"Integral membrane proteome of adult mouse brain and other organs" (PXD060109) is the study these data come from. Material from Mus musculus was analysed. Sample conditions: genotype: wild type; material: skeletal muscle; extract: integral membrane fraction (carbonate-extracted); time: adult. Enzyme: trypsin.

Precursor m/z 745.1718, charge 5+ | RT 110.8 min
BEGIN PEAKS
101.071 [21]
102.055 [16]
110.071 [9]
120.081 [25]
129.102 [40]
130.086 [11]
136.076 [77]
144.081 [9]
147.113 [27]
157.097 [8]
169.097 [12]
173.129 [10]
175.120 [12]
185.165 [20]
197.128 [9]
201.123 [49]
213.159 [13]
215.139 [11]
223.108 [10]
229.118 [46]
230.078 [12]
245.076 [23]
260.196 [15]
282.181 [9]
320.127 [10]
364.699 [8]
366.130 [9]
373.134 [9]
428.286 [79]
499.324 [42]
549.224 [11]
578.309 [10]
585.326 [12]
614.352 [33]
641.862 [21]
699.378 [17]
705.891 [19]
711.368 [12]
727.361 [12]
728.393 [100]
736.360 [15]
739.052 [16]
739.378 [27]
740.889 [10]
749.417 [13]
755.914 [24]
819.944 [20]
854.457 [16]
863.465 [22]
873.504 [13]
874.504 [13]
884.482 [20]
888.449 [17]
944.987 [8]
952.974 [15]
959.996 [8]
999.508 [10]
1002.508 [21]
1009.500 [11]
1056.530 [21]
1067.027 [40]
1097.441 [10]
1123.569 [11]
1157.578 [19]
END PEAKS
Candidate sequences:
#1 VEPSHKSKIVEYLQSYDEITAM[+15.9949]TGDGVNDAPALK (confidence 99%)
Modifications: oxidation on M22
Chemical formula: C162H257N41O57S
Calculated mass: 3720.8193 Da
Intensity explained: 75%
Cleavages seen: 19 of 33
Organism: Mus musculus
Residues whose order the peaks leave open: V1-E2, P3-Y12, T20-M22, G26-V27, P31-A32
Assigned peaks:
147.113	y1
260.196	y2
428.286	y4
499.324	y5
614.352	y6
728.393	y7
364.699	y7++
884.482	y9
999.508	y10
1056.530	y11
1157.578	y12
229.118	b2
699.378	b12++
755.914	b13++
819.944	b14++
863.465	b15++
944.987	b16++
1002.508	b17++
1067.027	b18++
1123.569	b19++
129.102	y1-H2O
130.086	y1-NH3
711.368	y7-NH3
854.457	b15-H2O++
201.123	a2
157.097	internal-GV
169.097	internal-AP
185.165	internal-IV-CO
197.128	internal-IT-H2O
213.159	internal-IV
215.139	internal-IT
230.078	internal-ND
245.076	internal-DE
282.181	internal-PAL
320.127	internal-TAM[+15.9949]
366.130	internal-SYD
101.071	Imm-Q
102.055	Imm-E
110.071	Imm-H
136.076	Imm-Y